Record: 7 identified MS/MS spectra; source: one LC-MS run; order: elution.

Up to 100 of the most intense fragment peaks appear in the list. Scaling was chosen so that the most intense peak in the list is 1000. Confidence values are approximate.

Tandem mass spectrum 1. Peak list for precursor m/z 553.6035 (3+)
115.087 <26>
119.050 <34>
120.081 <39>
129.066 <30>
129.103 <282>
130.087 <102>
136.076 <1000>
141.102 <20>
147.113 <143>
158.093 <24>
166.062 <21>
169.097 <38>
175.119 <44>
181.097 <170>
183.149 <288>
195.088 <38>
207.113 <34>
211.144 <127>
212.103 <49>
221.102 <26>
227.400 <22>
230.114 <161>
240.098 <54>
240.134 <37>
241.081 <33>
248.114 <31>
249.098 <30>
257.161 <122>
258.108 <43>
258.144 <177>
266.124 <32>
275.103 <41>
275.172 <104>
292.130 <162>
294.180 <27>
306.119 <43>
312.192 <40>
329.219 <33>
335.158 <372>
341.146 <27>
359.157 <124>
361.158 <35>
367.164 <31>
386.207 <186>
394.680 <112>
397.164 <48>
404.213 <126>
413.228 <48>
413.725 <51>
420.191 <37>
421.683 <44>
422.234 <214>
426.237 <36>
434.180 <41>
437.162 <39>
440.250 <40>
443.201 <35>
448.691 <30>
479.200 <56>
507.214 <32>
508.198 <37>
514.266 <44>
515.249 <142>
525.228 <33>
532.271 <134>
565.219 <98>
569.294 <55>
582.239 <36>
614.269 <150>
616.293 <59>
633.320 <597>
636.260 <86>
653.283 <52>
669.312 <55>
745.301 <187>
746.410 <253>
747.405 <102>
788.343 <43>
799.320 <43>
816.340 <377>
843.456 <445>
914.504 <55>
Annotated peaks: 147.113 [y1]; 275.172 [y2]; 404.213 [y3]; 532.271 [y4]; 633.320 [y5]; 746.410 [y6]; 843.456 [y7]; 422.234 [y7++]; 914.504 [y8]; 292.130 [b2]; 420.191 [b3]; 614.269 [b5]; 745.301 [b6]; 816.340 [b7]; 129.103 [y1-H2O]; 130.087 [y1-NH3]; 257.161 [y2-H2O]; 258.144 [y2-NH3]; 386.207 [y3-H2O]; 514.266 [y4-H2O]; 515.249 [y4-NH3]; 616.293 [y5-NH3]; 413.228 [y7-H2O++]; 413.725 [y7-NH3++]; 275.103 [b2-NH3]; 799.320 [b7-NH3]; 448.691 [b8-NH3++]; 141.102 [internal-AP-CO]; 169.097 [internal-AP]; 183.149 [internal-PL-CO]; 195.088 [internal-HG]; 211.144 [internal-PL]; 212.103 [internal-TQ-H2O]; 230.114 [internal-TQ]; 240.098 [internal-QE-H2O]; 258.108 [internal-QE]; 266.124 [internal-QH]; 294.180 [internal-PLT-H2O]; 312.192 [internal-PLT]; 341.146 [internal-TQE-H2O]; 359.157 [internal-TQE]; 397.164 [internal-HGMA]; 440.250 [internal-PLTQ]; 569.294 [internal-PLTQE]; 136.076 [imm Y]
Leading candidate: YQQHGMAPLTQEQK
Certainty: very strong, 99%
Intensity explained: 76%

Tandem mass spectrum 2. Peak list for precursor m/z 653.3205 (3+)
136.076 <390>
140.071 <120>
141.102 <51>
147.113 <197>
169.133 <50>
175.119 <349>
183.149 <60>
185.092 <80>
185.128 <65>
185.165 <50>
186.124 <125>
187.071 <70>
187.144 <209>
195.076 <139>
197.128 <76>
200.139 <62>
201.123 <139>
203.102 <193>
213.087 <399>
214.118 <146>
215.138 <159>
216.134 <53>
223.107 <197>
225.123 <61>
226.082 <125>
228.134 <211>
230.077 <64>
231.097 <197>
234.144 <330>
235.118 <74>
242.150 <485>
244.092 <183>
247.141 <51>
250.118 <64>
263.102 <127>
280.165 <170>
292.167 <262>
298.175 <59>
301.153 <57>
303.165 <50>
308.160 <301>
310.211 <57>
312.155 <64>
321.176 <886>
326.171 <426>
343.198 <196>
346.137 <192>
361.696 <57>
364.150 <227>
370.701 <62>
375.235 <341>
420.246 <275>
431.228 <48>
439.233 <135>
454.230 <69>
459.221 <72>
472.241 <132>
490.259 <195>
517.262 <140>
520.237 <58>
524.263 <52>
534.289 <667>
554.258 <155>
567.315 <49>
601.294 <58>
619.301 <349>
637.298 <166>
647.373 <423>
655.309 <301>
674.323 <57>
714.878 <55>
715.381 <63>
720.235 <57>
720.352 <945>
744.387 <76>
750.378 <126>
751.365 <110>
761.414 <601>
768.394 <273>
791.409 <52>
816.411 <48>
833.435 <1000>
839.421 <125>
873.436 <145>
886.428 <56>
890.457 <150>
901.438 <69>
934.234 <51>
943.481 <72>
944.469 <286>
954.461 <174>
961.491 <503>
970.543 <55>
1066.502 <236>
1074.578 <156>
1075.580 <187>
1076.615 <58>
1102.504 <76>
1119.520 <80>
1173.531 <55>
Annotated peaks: 147.113 [y1]; 234.144 [y2]; 321.176 [y3]; 420.246 [y4]; 534.289 [y5]; 647.373 [y6]; 761.414 [y7]; 890.457 [y8]; 1119.520 [y10]; 292.167 [b2]; 439.233 [b3]; 554.258 [b4]; 655.309 [b5]; 768.394 [b6]; 839.421 [b7]; 954.461 [b8]; 216.134 [y2-H2O]; 303.165 [y3-H2O]; 517.262 [y5-NH3]; 744.387 [y7-NH3]; 873.436 [y8-NH3]; 1102.504 [y10-NH3]; 1173.531 [y11-NH3]; 637.298 [b5-H2O]; 750.378 [b6-H2O]; 751.365 [b6-NH3]; 301.153 [internal-NVS]; 346.137 [internal-FDT-H2O]; 364.150 [internal-FDT]; 136.076 [imm Y]
Leading candidate: YKFDTIADNENLNVSSK
Certainty: very strong, 99%
Intensity explained: 38%
Likely interfering peptide: ETLQLTEDSLR [z=2] - 175.119 [y1]; 231.097 [b2]; 375.235 [y3]; 472.241 [b4]; 490.259 [y4]; 619.301 [y5]; 720.352 [y6]; 833.435 [y7]; 961.491 [y8]; 1074.578 [y9]

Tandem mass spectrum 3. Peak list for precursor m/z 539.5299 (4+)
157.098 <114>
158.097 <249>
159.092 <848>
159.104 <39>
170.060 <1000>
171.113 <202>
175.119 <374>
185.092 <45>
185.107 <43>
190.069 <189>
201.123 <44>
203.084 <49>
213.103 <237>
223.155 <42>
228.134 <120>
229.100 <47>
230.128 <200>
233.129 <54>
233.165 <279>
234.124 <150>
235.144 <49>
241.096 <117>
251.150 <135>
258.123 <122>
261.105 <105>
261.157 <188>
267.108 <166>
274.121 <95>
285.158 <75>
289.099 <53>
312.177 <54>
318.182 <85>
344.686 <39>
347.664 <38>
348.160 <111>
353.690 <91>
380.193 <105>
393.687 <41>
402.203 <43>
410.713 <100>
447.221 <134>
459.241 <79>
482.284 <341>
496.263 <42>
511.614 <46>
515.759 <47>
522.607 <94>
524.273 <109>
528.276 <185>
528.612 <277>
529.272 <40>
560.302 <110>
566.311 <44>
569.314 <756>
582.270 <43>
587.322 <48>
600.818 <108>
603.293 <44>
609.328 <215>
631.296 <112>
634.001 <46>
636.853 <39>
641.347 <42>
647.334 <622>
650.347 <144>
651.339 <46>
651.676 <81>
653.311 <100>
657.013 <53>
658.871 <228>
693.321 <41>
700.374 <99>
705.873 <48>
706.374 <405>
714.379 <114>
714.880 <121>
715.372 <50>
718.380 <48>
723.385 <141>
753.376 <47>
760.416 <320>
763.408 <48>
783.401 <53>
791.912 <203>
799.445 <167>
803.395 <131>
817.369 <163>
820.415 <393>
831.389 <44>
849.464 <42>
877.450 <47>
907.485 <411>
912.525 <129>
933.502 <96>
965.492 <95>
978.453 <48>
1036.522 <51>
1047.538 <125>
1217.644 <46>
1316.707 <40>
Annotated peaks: 175.119 [y1]; 312.177 [y2]; 482.284 [y4]; 569.314 [y5]; 285.158 [y5++]; 706.374 [y6]; 353.690 [y6++]; 820.415 [y7]; 410.713 [y7++]; 933.502 [y8]; 1047.538 [y9]; 524.273 [y9++]; 1217.644 [y11]; 609.328 [y11++]; 1316.707 [y12]; 658.871 [y12++]; 723.385 [y13++]; 791.912 [y14++]; 528.276 [y14+++]; 657.013 [y18+++]; 258.123 [b2]; 233.129 [y4-NH3++]; 344.686 [y6-H2O++]; 803.395 [y7-NH3]; 402.203 [y7-NH3++]; 515.759 [y9-NH3++]; 600.818 [y11-NH3++]; 650.347 [y12-NH3++]; 714.379 [y13-H2O++]; 714.880 [y13-NH3++]; 783.401 [y14-NH3++]; 603.293 [b11-NH3++]; 230.128 [a2]; 157.098 [internal-VG]; 203.084 [internal-AM]; 223.155 [internal-LH-CO]; 228.134 [internal-LN]; 251.150 [internal-LH]; 267.108 [internal-HE]; 274.121 [internal-AAM]; 380.193 [internal-LHE]; 159.092 [imm W]; 528.612 [y14+++ isotope]
Leading candidate: WAAMLHEVGLNINHSGLHR
Certainty: very strong, 99%
Intensity explained: 51%
Likely interfering peptide: AVFLSLNADK [z=2] - 171.113 [b2]; 318.182 [b3]; 447.221 [y4]; 560.302 [y5]; 647.334 [y6]; 760.416 [y7]; 907.485 [y8]

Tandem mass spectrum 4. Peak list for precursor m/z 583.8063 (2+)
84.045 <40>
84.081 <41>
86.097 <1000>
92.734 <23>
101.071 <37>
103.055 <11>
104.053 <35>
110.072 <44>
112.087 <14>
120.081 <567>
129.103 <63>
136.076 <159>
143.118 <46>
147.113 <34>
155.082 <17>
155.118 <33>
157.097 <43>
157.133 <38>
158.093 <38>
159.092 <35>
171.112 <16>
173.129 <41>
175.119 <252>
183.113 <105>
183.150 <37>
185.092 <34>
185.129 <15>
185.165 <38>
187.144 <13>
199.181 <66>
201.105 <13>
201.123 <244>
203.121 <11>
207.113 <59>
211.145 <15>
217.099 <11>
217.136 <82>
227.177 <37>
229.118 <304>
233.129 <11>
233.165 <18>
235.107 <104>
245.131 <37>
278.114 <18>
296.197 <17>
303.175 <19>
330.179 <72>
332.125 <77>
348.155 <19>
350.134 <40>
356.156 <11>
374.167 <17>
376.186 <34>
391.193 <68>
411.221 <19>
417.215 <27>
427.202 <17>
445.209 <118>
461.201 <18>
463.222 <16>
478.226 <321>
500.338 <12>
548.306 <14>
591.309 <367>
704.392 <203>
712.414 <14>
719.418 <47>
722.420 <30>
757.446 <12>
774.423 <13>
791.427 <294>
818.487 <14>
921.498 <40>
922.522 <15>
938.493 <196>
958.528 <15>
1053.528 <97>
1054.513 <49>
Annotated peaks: 175.119 [y1]; 391.193 [y3]; 478.226 [y4]; 591.309 [y5]; 704.392 [y6]; 791.427 [y7]; 938.493 [y8]; 1053.528 [y9]; 229.118 [b2]; 376.186 [b3]; 463.222 [b4]; 158.093 [y1-NH3]; 374.167 [y3-NH3]; 461.201 [y4-NH3]; 445.209 [b4-H2O]; 201.123 [a2]; 199.181 [internal-LI-CO]; 207.113 [internal-FS-CO]; 217.099 [internal-FS-H2O]; 227.177 [internal-LI]; 235.107 [internal-FS]; 332.125 [internal-DFS-H2O]; 350.134 [internal-DFS]; 84.045 [imm E-H2O]; 86.097 [imm L/I]; 112.087 [imm R-NH3]; 120.081 [imm F]
Leading candidate: IDFSLISSER
Certainty: very strong, 99%
Intensity explained: 74%

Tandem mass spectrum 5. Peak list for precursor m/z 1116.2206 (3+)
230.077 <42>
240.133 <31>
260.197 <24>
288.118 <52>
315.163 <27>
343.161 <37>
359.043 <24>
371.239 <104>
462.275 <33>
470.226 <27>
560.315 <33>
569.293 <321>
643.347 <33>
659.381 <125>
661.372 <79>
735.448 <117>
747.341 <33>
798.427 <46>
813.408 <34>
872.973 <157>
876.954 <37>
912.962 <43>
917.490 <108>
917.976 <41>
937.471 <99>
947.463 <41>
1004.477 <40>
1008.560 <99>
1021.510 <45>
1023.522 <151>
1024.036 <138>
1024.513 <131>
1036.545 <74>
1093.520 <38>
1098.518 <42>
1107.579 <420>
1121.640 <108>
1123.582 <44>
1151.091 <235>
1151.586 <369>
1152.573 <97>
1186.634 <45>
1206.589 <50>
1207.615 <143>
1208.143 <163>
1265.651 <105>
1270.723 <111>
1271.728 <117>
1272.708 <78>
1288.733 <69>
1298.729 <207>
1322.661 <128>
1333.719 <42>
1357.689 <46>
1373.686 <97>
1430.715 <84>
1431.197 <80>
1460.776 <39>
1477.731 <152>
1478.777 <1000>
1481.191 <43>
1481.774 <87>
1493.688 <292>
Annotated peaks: 260.197 [y2]; 462.275 [y4]; 661.372 [y6]; 798.427 [y7]; 1008.560 [y9]; 1121.640 [y10]; 1333.719 [y12]; 917.490 [y16++]; 1023.522 [y18++]; 1107.579 [y20++]; 1151.091 [y21++]; 1207.615 [y22++]; 1322.661 [y24++]; 872.973 [y15-H2O++]; 240.133 [b3-H2O]; 470.226 [b5-H2O]; 288.118 [internal-TGE]; 1151.586 [y21++ isotope]
Leading candidate: VTGETNTDDLSPAPDAWSRPDIPLHAQAMLK
Certainty: strong, 90%
Intensity explained: 32%

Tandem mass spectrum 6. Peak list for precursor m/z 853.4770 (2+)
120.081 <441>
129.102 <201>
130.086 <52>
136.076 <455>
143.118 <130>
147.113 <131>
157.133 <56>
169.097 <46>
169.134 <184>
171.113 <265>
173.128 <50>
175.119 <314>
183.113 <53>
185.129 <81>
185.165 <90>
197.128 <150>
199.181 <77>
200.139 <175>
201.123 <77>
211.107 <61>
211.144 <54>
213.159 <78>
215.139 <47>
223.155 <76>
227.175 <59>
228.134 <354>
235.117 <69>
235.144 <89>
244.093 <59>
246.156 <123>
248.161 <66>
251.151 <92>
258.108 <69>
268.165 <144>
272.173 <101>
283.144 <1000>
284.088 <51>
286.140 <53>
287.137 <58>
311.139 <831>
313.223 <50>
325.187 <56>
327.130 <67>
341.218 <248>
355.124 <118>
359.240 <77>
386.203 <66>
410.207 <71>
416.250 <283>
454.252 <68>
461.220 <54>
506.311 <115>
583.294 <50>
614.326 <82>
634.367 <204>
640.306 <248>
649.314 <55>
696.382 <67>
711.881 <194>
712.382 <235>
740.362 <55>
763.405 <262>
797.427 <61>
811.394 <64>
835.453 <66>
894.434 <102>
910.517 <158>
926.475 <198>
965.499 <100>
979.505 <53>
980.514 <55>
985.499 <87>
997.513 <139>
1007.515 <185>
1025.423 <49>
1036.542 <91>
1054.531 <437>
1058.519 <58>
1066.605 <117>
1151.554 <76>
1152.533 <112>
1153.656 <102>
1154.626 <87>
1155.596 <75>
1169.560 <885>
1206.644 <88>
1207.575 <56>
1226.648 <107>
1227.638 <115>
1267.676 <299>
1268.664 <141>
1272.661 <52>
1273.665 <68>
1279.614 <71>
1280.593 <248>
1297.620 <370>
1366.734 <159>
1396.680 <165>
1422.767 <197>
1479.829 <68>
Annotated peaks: 147.113 [y1]; 248.161 [y2]; 416.250 [y4]; 797.427 [y7]; 985.499 [y9]; 1155.596 [y11]; 1226.648 [y12]; 1422.767 [y14]; 711.881 [y14++]; 171.113 [b2]; 129.102 [y1-H2O]; 130.086 [y1-NH3]; 143.118 [a2]; 712.382 [y14++ isotope]
Leading candidate: AVIPVAGLGMHMLPATK
Certainty: strong, 90%
Intensity explained: 14%

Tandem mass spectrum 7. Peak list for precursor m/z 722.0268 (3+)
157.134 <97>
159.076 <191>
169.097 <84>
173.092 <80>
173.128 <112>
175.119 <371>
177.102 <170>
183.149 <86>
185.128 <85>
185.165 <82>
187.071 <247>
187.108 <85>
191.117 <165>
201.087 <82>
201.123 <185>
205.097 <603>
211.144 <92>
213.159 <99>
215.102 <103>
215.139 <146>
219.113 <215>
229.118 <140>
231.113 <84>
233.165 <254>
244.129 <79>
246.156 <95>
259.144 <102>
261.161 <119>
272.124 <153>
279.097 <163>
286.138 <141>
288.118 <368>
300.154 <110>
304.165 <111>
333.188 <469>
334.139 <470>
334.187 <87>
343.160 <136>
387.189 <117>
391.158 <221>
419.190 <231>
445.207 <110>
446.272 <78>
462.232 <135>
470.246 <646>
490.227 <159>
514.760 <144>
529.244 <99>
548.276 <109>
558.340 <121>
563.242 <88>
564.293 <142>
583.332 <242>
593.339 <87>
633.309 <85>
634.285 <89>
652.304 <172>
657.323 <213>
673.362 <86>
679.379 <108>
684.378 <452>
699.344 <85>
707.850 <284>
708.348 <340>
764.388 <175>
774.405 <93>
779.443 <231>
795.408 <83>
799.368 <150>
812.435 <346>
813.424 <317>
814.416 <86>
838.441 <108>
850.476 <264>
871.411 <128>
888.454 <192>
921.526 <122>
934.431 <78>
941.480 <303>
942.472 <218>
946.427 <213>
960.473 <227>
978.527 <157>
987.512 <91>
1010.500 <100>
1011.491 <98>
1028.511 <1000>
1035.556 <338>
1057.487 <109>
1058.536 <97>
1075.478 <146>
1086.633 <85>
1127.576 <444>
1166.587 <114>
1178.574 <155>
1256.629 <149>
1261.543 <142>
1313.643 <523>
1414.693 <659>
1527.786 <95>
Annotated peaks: 175.119 [y1]; 246.156 [y2]; 333.188 [y3]; 470.246 [y4]; 583.332 [y5]; 684.378 [y6]; 812.435 [y7]; 941.480 [y8]; 1028.511 [y9]; 514.760 [y9++]; 1127.576 [y10]; 564.293 [y10++]; 1256.629 [y11]; 1313.643 [y12]; 657.323 [y12++]; 1414.693 [y13]; 707.850 [y13++]; 1527.786 [y14]; 764.388 [y14++]; 205.097 [b2]; 304.165 [b3]; 419.190 [b4]; 490.227 [b5]; 795.408 [y7-NH3]; 1010.500 [y9-H2O]; 1011.491 [y9-NH3]; 177.102 [a2]; 462.232 [a5]; 159.076 [internal-TG]; 169.097 [internal-VS-H2O]; 187.071 [internal-DA]; 187.108 [internal-VS]; 191.117 [internal-AF-CO]; 201.123 [internal-EV-CO]; 215.102 [internal-VD]; 215.139 [internal-IT]; 219.113 [internal-AF]; 229.118 [internal-EV]; 233.165 [internal-FI-CO]; 261.161 [internal-FI]; 272.124 [internal-GVD]; 286.138 [internal-VDA]; 288.118 [internal-TGE]; 334.139 [internal-DAF]; 343.160 [internal-GVDA]; 387.189 [internal-TGEV]; 708.348 [y13++ isotope]
Leading candidate: FGVDAFITGEVSEQTIHSAR
Certainty: very strong, 99%
Intensity explained: 64%

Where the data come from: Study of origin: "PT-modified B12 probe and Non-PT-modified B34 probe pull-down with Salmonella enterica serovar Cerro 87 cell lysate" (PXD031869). Species: Salmonella enterica subsp. enterica serovar Cerro. Pull-down of proteins from Salmonella enterica serovar Cerro 87 lysate using biotinylated DNA probes with or without phosphorothioate (PT) modification. The design compares proteins bound to the PT-modified probe (B12) with those bound to the non-PT probe (B34), which has the same sequence. Sample details: strain: Cerro 87; material: cell lysate pull-down; medium: LB; treatment: PT-modified DNA probe B12 pull-down. The sample was digested using trypsin. Which instrument? Q Exactive.